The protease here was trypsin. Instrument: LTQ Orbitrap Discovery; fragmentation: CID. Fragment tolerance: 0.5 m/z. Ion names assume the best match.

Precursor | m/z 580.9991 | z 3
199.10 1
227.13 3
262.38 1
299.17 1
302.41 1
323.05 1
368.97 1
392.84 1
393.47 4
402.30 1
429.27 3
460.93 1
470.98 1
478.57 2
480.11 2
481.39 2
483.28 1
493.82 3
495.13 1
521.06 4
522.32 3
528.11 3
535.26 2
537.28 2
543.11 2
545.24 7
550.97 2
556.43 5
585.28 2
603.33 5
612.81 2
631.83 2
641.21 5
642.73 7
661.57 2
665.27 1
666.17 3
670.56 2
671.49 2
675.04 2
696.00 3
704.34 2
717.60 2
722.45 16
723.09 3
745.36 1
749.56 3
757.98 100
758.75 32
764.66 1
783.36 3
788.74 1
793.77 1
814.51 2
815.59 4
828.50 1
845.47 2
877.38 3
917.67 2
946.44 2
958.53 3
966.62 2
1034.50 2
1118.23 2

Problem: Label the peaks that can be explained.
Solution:
  227.13 b(2)
  675.04 b(11)^2
  722.45 y(11)^2
  757.98 y(12)^2
  783.36 y(6)
  845.47 b(7)
  958.53 b(8)

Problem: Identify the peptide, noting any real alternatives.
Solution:
1. IIAYQQKLLNYFAR [0.99]

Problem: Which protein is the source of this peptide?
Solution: Ryanodine receptor 2 (Ryr2, E9Q401), residues 4482 to 4495.